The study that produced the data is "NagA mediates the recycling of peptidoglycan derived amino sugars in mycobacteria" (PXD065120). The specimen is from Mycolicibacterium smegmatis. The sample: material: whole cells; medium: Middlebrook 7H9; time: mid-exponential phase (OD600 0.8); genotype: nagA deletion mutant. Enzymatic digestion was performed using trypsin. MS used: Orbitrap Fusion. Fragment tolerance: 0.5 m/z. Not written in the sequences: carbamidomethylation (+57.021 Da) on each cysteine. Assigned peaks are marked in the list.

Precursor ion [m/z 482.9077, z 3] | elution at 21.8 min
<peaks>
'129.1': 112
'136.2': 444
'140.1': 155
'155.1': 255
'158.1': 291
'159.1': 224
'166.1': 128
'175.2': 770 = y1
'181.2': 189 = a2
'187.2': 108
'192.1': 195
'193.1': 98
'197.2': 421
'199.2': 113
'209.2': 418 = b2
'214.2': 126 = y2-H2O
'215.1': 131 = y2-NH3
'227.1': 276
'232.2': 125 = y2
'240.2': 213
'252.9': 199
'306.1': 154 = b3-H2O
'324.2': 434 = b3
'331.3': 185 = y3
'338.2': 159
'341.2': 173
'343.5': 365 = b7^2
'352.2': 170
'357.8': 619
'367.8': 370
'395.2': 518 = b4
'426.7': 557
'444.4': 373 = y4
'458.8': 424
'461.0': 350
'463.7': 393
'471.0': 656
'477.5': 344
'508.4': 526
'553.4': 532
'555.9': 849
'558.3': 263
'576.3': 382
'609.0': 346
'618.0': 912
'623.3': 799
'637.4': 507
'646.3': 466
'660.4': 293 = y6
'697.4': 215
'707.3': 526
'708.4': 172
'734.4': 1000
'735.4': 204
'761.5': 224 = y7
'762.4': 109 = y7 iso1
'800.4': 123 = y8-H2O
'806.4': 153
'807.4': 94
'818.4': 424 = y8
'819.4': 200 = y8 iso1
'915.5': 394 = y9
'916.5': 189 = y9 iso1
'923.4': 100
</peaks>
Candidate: AHDAHPGTSELVGR [99%]
PTMs: none
Molecular formula: C60H95N21O21
Calculated monoisotopic mass: 1445.7011 Da
Share of listed intensity explained: 27%
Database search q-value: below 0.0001
Neutral mass: 1445.701 Da
Order not fixed by the main ion series: A1-H2, S9-E10